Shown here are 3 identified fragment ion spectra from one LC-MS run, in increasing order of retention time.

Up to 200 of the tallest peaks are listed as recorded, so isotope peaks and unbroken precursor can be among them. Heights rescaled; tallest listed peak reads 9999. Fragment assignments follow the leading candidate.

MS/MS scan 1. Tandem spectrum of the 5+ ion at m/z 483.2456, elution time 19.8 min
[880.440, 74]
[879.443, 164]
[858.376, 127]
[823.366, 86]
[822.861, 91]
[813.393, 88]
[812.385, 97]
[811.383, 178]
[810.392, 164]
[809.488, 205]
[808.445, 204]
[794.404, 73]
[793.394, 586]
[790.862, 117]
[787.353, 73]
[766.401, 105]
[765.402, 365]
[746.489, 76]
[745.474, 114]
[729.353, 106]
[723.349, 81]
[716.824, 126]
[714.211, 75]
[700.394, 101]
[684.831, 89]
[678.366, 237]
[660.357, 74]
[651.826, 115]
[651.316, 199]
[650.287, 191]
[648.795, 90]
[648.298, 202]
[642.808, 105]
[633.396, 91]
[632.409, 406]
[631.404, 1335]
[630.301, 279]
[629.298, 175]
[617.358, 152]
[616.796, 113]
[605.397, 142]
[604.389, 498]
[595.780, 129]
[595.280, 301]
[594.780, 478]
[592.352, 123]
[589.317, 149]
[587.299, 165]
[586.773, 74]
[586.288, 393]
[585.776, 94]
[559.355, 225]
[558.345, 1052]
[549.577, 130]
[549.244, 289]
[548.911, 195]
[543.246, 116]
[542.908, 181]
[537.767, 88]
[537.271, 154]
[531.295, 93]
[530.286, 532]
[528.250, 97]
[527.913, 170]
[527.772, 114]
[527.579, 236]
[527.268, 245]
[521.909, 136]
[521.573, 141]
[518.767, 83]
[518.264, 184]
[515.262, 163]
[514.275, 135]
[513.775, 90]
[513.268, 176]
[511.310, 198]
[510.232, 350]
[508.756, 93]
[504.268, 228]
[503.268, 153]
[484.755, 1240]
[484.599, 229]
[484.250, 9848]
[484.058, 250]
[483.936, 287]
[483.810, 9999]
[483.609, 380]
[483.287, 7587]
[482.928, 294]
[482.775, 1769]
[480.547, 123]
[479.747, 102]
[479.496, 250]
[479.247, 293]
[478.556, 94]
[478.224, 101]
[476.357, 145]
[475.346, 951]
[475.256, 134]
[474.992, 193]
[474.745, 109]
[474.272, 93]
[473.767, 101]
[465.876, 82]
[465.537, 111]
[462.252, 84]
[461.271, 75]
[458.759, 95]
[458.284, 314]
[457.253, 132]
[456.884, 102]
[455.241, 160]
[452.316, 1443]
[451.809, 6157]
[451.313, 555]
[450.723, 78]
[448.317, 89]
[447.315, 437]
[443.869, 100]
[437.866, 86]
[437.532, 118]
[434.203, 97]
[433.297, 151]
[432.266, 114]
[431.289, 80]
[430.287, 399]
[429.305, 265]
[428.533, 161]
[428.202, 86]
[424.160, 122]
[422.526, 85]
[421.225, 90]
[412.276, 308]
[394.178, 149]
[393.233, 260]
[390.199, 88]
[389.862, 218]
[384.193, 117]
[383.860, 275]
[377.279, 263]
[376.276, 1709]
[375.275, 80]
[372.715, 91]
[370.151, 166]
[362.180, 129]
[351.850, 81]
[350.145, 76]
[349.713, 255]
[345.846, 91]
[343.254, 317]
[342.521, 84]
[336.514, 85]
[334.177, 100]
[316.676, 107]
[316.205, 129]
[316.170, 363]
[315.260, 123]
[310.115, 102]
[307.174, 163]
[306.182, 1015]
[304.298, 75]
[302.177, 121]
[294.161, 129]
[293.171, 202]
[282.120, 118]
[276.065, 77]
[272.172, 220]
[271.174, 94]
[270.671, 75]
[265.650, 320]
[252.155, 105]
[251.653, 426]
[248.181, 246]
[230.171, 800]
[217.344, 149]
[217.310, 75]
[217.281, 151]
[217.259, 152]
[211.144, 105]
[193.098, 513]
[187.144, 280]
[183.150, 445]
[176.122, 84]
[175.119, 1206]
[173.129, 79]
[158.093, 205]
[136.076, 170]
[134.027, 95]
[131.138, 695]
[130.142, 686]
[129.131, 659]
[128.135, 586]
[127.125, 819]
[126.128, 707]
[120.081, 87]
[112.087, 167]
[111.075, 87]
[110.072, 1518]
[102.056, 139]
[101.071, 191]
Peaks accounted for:
101.071,imm. Q
102.056,imm. E
110.072,imm. H
111.075,imm. H isotope
112.087,imm. R-NH3
126.128,reporter ion
127.125,reporter ion
128.135,reporter ion
129.131,reporter ion
130.142,reporter ion
131.138,reporter ion
158.093,y1-NH3
175.119,y1
176.122,y1 isotope
230.171,cleaved tag
315.260,a1
343.254,b1
362.180,y6-CH4SO(2+)
394.178,y6(2+)
412.276,b2-H2O
430.287,b2
431.289,b2 isotope
450.723,y7(2+)
548.911,y13(3+)
549.244,y13(3+) isotope
549.577,y13(3+) 2nd isotope
558.345,b3
648.298,y10(2+)
648.795,y10(2+) isotope
650.287,y5
716.824,y11(2+)
723.349,y6-CH4SO
787.353,y6
790.862,y13-CH4SO(2+)
822.861,y13(2+)
823.366,y13(2+) isotope
Candidate: [TMT6plex]-LSQPLPDHHEELHAEQM[Oxidation]R - near certain, 99%
Molecular formula: C100[13C]4H163N30[15N]O33S | Monoisotopic mass: 2411.1855 Da

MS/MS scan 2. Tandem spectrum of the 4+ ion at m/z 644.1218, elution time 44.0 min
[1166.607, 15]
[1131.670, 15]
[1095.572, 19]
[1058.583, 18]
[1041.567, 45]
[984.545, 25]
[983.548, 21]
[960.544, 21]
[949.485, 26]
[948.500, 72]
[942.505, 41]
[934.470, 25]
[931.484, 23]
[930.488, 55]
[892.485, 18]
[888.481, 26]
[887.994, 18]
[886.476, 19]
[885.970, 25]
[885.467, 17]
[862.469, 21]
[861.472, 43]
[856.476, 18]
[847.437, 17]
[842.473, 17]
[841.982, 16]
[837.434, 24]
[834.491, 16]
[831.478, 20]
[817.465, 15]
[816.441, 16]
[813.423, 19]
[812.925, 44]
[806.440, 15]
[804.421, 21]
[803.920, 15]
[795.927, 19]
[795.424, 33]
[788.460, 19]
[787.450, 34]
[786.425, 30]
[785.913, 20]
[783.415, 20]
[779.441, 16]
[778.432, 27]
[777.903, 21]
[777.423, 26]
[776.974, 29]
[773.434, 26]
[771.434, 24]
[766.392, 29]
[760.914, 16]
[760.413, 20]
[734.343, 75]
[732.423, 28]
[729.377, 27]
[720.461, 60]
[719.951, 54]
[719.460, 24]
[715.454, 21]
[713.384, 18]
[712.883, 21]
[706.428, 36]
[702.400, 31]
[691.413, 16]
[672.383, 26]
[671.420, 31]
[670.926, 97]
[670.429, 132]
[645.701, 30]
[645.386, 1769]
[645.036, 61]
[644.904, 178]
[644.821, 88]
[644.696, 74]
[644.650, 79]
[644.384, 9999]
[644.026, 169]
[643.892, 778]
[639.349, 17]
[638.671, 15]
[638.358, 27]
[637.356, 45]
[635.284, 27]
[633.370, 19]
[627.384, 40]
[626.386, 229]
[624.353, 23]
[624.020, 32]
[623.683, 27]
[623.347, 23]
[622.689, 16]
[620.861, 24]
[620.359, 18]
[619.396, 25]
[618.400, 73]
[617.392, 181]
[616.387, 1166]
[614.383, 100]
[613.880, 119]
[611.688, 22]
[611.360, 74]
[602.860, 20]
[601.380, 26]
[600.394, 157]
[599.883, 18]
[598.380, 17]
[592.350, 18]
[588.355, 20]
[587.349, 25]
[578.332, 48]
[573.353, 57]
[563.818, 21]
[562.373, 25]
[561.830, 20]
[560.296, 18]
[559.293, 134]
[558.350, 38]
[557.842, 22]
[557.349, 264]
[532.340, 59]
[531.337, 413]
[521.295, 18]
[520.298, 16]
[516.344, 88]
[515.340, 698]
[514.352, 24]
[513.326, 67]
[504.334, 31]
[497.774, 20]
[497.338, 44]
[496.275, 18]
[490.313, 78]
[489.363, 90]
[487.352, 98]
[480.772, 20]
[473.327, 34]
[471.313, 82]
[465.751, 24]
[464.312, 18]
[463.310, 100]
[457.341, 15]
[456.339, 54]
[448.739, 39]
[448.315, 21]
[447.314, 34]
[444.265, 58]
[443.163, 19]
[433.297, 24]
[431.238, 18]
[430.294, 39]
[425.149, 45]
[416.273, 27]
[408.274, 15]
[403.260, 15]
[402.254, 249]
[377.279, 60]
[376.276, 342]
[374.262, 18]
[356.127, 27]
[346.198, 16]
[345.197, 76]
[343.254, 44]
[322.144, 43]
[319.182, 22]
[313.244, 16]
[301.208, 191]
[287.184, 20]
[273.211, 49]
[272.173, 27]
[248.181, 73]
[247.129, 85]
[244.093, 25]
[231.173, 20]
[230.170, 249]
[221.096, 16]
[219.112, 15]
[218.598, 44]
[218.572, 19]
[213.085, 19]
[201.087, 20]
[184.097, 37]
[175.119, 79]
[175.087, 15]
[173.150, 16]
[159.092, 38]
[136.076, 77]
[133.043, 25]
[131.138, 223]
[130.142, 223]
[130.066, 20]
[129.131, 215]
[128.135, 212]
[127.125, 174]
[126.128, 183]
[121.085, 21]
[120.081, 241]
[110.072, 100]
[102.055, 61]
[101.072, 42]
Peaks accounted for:
102.055,imm. E
126.128,reporter ion
127.125,reporter ion
128.135,reporter ion
129.131,reporter ion
130.142,reporter ion
131.138,reporter ion
133.043,imm. C(cam)
230.170,cleaved tag
231.173,cleaved tag isotope
345.197,b1
346.198,b1 isotope
376.276,y1
377.279,y1 isotope
408.274,b3(2+)
489.363,y2
600.394,y3-H2O
601.380,y3-NH3
613.880,b7(2+)
614.383,b7(2+) isotope
670.429,b8(2+)
670.926,b8(2+) isotope
719.951,b9(2+)
760.413,y4-H2O
776.974,b10(2+)
778.432,y4
779.441,y4 isotope
892.485,y5
1058.583,y14(2+)
Candidate: [TMT6plex]-DLK[TMT6plex]PSNLLVNENC[Carbamidomethyl]ELK[TMT6plex] - very likely, 90%
Molecular formula: C104[13C]12H196N25[15N]3O34S | Monoisotopic mass: 2572.4503 Da

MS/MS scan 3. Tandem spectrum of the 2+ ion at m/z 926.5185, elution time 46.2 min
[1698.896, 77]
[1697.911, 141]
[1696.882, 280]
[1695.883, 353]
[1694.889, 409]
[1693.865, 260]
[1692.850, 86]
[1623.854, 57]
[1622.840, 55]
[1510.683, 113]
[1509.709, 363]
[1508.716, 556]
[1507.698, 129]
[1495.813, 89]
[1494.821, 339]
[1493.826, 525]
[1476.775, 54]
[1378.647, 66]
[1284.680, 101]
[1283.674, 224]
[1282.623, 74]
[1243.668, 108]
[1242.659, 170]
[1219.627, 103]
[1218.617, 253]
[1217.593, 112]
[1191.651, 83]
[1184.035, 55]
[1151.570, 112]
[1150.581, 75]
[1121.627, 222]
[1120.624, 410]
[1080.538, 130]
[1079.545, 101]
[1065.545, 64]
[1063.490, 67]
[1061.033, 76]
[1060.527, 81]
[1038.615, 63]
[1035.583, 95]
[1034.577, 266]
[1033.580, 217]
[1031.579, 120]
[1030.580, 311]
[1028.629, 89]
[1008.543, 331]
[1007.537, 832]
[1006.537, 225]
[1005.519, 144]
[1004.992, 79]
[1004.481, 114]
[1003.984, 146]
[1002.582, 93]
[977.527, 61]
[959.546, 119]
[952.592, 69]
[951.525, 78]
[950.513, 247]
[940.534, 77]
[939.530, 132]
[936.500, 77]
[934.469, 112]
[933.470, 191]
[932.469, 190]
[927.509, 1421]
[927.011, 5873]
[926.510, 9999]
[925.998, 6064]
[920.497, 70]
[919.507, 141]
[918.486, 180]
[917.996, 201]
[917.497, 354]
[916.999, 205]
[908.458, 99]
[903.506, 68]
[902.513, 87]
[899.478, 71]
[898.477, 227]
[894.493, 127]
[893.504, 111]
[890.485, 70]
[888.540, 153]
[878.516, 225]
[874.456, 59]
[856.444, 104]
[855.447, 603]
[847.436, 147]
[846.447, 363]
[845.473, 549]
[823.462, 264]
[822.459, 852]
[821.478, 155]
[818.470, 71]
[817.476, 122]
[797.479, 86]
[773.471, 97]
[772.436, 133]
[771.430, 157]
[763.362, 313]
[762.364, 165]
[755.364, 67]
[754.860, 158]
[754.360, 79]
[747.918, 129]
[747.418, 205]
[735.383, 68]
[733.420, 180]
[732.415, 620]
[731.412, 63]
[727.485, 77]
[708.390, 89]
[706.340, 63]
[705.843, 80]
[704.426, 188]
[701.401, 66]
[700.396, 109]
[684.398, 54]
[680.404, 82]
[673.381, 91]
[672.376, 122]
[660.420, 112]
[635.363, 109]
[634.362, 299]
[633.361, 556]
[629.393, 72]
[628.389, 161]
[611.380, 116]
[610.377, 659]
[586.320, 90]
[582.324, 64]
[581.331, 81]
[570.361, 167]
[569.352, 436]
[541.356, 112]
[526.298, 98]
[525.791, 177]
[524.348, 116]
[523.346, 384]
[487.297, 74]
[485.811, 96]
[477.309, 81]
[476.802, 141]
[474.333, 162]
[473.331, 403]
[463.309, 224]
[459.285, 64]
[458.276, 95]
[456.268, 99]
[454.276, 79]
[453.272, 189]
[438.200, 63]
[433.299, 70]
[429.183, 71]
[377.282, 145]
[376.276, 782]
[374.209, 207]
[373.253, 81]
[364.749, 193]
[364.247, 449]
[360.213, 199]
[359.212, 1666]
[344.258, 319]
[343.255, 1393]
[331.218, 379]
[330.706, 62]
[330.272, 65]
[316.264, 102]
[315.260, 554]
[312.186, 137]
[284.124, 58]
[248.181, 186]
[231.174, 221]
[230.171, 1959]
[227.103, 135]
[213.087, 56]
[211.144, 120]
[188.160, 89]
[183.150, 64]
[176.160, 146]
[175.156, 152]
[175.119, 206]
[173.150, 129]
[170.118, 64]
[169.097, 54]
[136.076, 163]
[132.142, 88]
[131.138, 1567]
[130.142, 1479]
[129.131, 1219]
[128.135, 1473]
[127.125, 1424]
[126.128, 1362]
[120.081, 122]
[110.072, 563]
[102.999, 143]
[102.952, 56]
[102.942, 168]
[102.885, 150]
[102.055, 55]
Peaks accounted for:
102.055,imm. E
120.081,imm. F
126.128,reporter ion
127.125,reporter ion
128.135,reporter ion
129.131,reporter ion
130.142,reporter ion
131.138,reporter ion
132.142,reporter ion isotope
136.076,imm. Y
230.171,cleaved tag
231.174,cleaved tag isotope
284.124,APD internal
331.218,a1
359.212,b1
360.213,b1 isotope
374.209,PLY internal
376.276,y1
377.282,y1 isotope
456.268,b2
463.309,y2
541.356,a3
569.352,b3
570.361,b3 isotope
610.377,y3
611.380,y3 isotope
732.415,b4
733.420,b4 isotope
747.418,y12(2+)
747.918,y12(2+) isotope
822.459,y5
823.462,y5 isotope
893.504,y6
902.513,b6
950.513,y7
951.525,y7 isotope
959.546,b7
1002.582,a8
1007.537,y8
1008.543,y8 isotope
1030.580,b8
1031.579,b8 isotope
1120.624,y9
1121.627,y9 isotope
1242.659,b10
1243.668,b10 isotope
1283.674,y10
1284.680,y10 isotope
1476.775,b12
1493.826,y12
1494.821,y12 isotope
1495.813,y12 2nd isotope
Candidate: [TMT6plex]-EPLYIGGAPDFSK[TMT6plex] - near certain, 99%
Molecular formula: C81[13C]8H136N16[15N]2O24 | Monoisotopic mass: 1851.0184 Da

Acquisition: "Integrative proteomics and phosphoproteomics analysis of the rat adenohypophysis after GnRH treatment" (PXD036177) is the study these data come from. The origin of the sample is Rattus norvegicus. Conditions of this sample: material: adenohypophysis; multiplexed conditions: negative control and GnRH (gonadorelin) treated. Digestion: trypsin. Instrument used: Q Exactive HF. Fragmentation used: HCD.